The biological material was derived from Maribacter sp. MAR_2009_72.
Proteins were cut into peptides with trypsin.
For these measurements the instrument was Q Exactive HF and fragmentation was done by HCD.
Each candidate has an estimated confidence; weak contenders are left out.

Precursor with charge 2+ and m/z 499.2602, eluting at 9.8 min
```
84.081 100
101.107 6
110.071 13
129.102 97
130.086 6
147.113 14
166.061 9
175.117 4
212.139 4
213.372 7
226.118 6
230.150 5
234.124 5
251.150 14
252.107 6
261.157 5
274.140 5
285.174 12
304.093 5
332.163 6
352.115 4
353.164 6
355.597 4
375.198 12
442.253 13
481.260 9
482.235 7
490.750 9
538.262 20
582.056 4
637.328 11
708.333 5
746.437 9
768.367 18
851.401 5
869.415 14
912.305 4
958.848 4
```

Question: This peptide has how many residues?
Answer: Number of residues: 8.

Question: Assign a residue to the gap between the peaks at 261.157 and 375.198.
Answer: The gap equals 114.041 and corresponds to asparagine (N), which has a residue mass of 114.043.

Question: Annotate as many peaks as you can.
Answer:
* 147.113 = y1 +K
* 261.157 = y2 +N
* 375.198 = y3 +N
* 538.262 = y4 +Y
* 637.328 = y5 +V
* 768.367 = y6 +M
* 869.415 = y7 +T
* 230.150 = b2 +KT
* 851.401 = b7
* 129.102 = y1-18
* 130.086 = y1-17
* 212.139 = b2-18
* 442.253 = b4-18
* 101.107 = a1
* 490.750 = p-17^2
* 332.163 = int. TMV
* 84.081 = immonium K-17

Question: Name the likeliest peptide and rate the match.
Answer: KTMVYNNK
Estimated probability: 0.99